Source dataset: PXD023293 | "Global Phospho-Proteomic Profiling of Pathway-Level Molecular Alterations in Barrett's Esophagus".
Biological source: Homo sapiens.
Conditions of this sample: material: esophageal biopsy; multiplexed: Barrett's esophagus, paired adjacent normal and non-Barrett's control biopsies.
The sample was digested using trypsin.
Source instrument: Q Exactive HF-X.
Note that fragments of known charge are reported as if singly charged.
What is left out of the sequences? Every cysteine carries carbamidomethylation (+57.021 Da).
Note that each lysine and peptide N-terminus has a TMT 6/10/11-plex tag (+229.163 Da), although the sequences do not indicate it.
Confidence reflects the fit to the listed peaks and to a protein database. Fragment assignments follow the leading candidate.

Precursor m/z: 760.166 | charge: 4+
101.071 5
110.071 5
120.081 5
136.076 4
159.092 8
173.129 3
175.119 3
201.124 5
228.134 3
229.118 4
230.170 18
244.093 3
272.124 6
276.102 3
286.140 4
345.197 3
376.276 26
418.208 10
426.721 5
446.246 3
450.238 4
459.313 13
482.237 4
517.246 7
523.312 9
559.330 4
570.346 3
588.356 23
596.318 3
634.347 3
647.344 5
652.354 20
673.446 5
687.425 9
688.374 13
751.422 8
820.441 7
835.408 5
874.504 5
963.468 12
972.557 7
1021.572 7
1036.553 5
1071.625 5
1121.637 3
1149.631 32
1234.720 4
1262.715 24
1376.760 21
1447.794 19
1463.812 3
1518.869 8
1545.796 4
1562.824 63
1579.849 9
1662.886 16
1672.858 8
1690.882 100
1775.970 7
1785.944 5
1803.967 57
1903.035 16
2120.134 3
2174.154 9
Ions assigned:
m/z 376.276: y(1)
m/z 523.312: y(2)
m/z 652.354: y(3)
m/z 751.422: y(4)
m/z 1036.553: y(7)
m/z 345.197: b(1)
m/z 517.246: b(3)
m/z 874.504: b(4)
m/z 1021.572: b(5)
m/z 1149.631: b(6)
m/z 1262.715: b(7)
m/z 1376.760: b(8)
m/z 1447.794: b(9)
m/z 1562.824: b(10)
m/z 1690.882: b(11)
m/z 1803.967: b(12)
m/z 1903.035: b(13)
m/z 2174.154: b(16)
m/z 459.313: y(2)-CH4SO
m/z 588.356: y(3)-CH4SO
m/z 634.347: y(3)-H2O
m/z 687.425: y(4)-CH4SO
m/z 972.557: y(7)-CH4SO
m/z 1071.625: y(8)-CH4SO
m/z 1545.796: b(10)-NH3
m/z 1672.858: b(11)-H2O
m/z 1785.944: b(12)-H2O
m/z 1121.637: a(6)
m/z 1234.720: a(7)
m/z 1662.886: a(11)
m/z 1775.970: a(12)
m/z 201.124: int(DL-CO)
m/z 228.134: int(IN)
m/z 229.118: int(DL)
m/z 244.093: int(DQ)
m/z 272.124: int(VGD)
m/z 286.140: int(GDL)
m/z 101.071: imm. Q
m/z 120.081: imm. F
m/z 230.170: tag ion
Best candidate: DGDKFQINADQLVVGDLVEM(ox)K (firm)
Formula: C125[13C]12H224N29[15N]3O42S
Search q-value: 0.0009
Protein: Potassium-transporting ATPase alpha chain 1 (ATP4A, P20648)
Neutral mass: 3036.635 Da